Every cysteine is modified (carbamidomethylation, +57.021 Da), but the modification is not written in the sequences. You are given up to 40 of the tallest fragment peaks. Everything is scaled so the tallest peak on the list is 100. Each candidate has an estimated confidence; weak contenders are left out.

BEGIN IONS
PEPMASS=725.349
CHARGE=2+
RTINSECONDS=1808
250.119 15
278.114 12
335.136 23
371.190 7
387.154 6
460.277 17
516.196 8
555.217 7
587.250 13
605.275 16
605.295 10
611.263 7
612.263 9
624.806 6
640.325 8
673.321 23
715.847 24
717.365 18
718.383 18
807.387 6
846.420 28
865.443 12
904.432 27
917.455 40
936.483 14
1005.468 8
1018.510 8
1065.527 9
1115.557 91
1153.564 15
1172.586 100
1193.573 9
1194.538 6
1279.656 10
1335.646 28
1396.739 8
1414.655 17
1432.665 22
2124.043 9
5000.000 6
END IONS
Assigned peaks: 460.277 = y(4) | 846.420 = y(7) | 917.455 = y(8) | 1018.510 = y(9) | 1115.557 = y(10) | 1172.586 = y(11) | 1335.646 = y(12) | 278.114 = b(2) | 335.136 = b(3) | 587.250 = b(6)-17 | 250.119 = a(2) | 387.154 = int EEQ | 516.196 = int EEQE
Hits: {"NYGPTAEEQEIAK": 0.99}
Modifications: none; Theoretical neutral mass: 1448.6783 Da; Explained intensity: 54%; Cleavages seen: 7 of 12; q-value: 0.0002; Order taken from the database: E7-Q9, E10-K13

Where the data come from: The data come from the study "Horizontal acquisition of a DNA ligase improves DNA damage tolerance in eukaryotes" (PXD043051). Sample origin: Adineta vaga. Experimental condition: material: whole animal soluble protein extract. Protein cleavage by trypsin. The instrument used was timsTOF Pro.